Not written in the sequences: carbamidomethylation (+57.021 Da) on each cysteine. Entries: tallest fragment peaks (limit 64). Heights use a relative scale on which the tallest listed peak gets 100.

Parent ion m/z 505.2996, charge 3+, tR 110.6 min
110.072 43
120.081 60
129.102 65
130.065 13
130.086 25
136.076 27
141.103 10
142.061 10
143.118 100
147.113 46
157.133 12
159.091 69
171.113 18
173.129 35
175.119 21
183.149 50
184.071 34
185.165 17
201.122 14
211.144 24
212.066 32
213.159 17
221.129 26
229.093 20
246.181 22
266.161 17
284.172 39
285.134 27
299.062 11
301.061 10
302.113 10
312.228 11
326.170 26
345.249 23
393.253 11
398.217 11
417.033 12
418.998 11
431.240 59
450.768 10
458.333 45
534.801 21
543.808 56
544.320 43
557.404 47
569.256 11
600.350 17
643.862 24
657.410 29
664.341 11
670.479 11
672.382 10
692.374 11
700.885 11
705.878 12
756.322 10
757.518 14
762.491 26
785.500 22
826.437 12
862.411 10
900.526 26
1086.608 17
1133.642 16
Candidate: GIPLDSSSSLVIVVK
Estimated probability: 99%
Modified residues: none
Formula: C68H120N16O22
Monoisotopic mass: 1512.8763 Da
Error: +0.4 ppm
Intensity explained: 31%
Bonds covered: 9 of 14
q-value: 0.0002
From protein: Myoferlin (Myof, Q69ZN7)
Location: 56-70
Observed mass: 1512.877 Da
Residues whose order the peaks leave open: G1-I2, P3-L4, D5-S8
Marked peaks: 143.118 -> a2 | 129.102 -> y1-H2O | 557.404 -> y5 | 147.113 -> y1 | 458.333 -> y4 | 173.129 -> y3++ | 326.170 -> internal PLD | 130.086 -> y1-NH3 | 345.249 -> y3 | 246.181 -> y2 | 171.113 -> b2 | 1133.642 -> y11 | 757.518 -> y7 | 312.228 -> internal VIV | 670.479 -> y6
Likely co-fragmented peptide: NNSLWDKLIFHK [z=3] - 229.093 -> b2 | 284.172 -> y2 | 431.240 -> y3 | 544.320 -> y4 | 657.410 -> y5 | 785.500 -> y6 | 900.526 -> y7 | 1086.608 -> y8

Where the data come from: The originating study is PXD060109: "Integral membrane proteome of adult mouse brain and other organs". Material from Mus musculus was analysed. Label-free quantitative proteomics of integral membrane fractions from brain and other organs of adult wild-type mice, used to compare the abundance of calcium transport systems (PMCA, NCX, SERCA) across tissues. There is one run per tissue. Recorded for this sample: genotype: wild type; material: bladder; extract: integral membrane fraction (carbonate-extracted); time: adult. Enzymatic digestion was performed using trypsin.